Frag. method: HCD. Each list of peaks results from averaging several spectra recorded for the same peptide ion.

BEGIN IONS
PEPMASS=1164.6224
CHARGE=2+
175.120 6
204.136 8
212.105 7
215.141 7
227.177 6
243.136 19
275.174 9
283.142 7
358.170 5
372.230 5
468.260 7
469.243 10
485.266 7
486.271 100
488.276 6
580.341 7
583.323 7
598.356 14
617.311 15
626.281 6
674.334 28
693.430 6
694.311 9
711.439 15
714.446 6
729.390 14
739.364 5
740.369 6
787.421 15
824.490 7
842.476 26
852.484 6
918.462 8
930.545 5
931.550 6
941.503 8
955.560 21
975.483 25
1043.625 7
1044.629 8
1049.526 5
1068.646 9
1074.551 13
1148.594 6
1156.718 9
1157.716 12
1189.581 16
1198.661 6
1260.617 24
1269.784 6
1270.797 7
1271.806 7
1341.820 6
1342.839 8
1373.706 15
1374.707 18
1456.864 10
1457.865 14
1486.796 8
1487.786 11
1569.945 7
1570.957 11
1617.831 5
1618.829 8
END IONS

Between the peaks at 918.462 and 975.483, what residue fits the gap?
Peak-to-peak difference 57.021; matches glycine (G), residue mass 57.021.

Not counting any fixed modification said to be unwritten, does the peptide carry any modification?
Nope.

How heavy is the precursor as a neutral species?
It comes to 2327.230 Da, via (m/z − 1.00728) × 2.

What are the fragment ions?
y2 +GK at 204.136; y3 +A at 275.174; y5 +PN at 486.271; y6 +M at 617.311; y7 +G at 674.334; y8 +L at 787.421; y9 +M at 918.462; y10 +G at 975.483; y11 +V at 1074.551; y12 +D at 1189.581; y13 +A at 1260.617; y14 +L at 1373.706; y15 +L at 1486.796; y16 +M at 1617.831; b2 +EL at 243.136; b5 +LLE at 598.356; b6 +L at 711.439; b7 +M at 842.476; b8 +L at 955.560; b9 +L at 1068.646; y5-NH3 at 469.243; b5-H2O at 580.341; b6-H2O at 693.430; a2 at 215.141; int PN at 212.105; int LL at 227.177; int PNA at 283.142; y14 13C at 1374.707; y15 13C at 1487.786; y16 13C at 1618.829

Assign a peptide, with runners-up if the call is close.
ELLLELMLLADVGMLGMPNAGK (prob. 99%)